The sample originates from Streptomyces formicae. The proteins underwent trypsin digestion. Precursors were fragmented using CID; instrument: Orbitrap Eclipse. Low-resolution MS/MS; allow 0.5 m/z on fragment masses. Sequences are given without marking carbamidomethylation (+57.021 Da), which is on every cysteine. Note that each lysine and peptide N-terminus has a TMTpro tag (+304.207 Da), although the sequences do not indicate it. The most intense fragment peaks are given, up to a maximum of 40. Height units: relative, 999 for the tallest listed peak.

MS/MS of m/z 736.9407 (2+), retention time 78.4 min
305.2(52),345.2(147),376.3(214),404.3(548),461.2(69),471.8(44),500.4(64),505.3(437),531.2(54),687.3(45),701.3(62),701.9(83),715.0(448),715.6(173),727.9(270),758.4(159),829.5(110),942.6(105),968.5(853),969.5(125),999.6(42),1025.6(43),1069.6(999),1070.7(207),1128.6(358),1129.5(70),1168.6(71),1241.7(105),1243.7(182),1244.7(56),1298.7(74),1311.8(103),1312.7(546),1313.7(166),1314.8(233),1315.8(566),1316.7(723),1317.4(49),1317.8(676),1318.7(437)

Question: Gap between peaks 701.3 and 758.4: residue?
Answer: Gap 57.1: glycine (G), residue mass 57.0.

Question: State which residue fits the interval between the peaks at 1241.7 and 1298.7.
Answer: Between the peaks lies a gap of 57.0, matching glycine (G), for which the residue mass is 57.0.

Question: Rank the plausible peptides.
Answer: VTPLGGLGEIGR
Estimated probability: 0.99

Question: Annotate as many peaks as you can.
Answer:
345.2: y3
531.2: y5
701.3: y7
758.4: y8
968.5: y10
1069.6: y11
404.3: b1
505.3: b2
715.6: b4
829.5: b6
942.6: b7
999.6: b8
1128.6: b9
1241.7: b10
1298.7: b11
376.3: a1
687.3: a4
727.9: parent-H2O²⁺
969.5: y10 iso1
1070.7: y11 iso1
1129.5: b9 iso1

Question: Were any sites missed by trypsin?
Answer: Zero missed sites.

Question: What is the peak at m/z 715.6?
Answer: m/z 715.6 is assigned as b4, that is, the first 4 residues (VTPL), charge 1+.